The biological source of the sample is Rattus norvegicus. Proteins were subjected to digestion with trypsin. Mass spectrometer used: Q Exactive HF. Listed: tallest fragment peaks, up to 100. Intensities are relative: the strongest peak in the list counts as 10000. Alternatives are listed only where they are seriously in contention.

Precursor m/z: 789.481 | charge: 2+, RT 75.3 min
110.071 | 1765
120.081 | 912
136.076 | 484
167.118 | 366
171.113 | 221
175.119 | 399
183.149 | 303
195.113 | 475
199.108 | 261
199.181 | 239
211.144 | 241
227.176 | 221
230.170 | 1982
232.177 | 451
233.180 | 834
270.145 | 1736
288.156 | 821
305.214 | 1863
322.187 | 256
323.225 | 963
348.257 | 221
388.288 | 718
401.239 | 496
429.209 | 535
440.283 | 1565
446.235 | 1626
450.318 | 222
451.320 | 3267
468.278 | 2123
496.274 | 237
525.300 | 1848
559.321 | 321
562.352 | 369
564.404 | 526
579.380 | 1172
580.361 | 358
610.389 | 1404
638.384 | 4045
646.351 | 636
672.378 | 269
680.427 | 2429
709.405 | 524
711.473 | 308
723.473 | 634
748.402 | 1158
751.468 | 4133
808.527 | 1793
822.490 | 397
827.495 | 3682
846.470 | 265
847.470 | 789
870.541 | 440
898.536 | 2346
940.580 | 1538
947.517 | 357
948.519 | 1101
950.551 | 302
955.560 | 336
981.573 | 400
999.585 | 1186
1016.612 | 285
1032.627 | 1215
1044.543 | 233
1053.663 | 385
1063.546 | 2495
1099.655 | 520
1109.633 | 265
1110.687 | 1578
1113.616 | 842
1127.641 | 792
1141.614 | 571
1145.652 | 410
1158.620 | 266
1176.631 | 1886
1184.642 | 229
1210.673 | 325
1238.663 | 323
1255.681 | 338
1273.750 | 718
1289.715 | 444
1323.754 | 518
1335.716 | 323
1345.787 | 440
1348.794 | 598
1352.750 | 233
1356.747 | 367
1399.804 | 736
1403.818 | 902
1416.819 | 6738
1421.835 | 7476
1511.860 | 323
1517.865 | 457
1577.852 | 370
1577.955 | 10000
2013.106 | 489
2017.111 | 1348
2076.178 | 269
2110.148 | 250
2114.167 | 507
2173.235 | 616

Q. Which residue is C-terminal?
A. Lysine, i.e. K.

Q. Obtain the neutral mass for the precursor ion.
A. 1576.947 Da; that is (m/z − 1.00728) times 2.

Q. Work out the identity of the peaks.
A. 120.08 immonium F, 136.08 immonium Y, 305.21 tag ion, 440.28 a1, 451.32 y1, 468.28 b1, 525.30 b2, 562.35 y2-NH3, 579.38 y2, 610.39 a3, 638.38 b3, 680.43 y3, 723.47 a4, 751.47 b4, 827.50 y4, 870.54 a5, 898.54 b5, 940.58 y5, 981.57 b6-H2O, 999.59 b6, 1053.66 y6, 1099.66 a7, 1109.63 b7-H2O, 1110.69 y7, 1127.64 b7, 1577.96 parent

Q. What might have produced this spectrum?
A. (+304.21)-YGLIFTQK(+304.21) (0.99)

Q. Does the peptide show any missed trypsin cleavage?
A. Zero missed sites.

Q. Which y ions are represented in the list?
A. y1, y2, y3, y4, y5, y6 and y7.

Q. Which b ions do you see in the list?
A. b1, b2, b3, b4, b5, b6 and b7.